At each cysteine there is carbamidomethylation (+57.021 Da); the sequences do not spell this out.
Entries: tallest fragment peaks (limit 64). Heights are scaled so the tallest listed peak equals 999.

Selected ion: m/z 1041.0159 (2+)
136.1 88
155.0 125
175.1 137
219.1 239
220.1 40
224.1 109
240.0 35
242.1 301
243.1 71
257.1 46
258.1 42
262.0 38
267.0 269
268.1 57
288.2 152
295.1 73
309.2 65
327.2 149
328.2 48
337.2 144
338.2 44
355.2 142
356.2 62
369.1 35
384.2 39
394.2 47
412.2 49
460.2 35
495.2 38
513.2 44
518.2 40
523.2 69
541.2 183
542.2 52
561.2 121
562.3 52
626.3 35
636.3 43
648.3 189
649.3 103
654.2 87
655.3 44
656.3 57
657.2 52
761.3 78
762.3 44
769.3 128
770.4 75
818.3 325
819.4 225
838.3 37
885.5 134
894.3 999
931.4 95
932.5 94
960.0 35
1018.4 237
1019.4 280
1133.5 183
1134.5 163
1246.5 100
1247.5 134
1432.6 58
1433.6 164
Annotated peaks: 175.1 (y1); 267.0 (a2); 288.2 (y2); 295.1 (b2); 518.2 (b5-H2O); 561.2 (y5); 562.3 (y5 iso1); 648.3 (y6); 761.3 (y7); 762.3 (y7 iso1); 818.3 (y8); 894.3 (y18++); 931.4 (y9); 1018.4 (y10); 1133.5 (y11); 1134.5 (y11 iso1); 1246.5 (y12); 1432.6 (y14); 1433.6 (b14)
Likeliest peptide: YMPGSLGELDSLGLSGSEIR
How sure: 0.99
Runners-up: nothing close
Molecular formula: C89H145N23O32S; Calculated monoisotopic mass: 2080.0147 Da; Precursor error: +1.2 ppm; Share of listed intensity explained: 47%; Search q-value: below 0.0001; Order taken from the database: Y1-M2, P3-L6, G7-E8, G16-E18

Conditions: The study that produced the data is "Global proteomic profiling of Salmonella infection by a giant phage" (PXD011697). This sample is of Salmonella phage SPN3US origin. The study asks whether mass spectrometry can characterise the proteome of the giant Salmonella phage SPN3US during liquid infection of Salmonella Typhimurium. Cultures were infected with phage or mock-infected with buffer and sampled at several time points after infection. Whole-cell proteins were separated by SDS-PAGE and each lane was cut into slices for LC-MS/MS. Conditions of this sample: material: cells; medium: M9CA medium with glucose. The proteins had been digested by trypsin. Note that the instrument was Orbitrap Fusion Lumos. Fragment masses are of low resolution, good to about 0.5 m/z.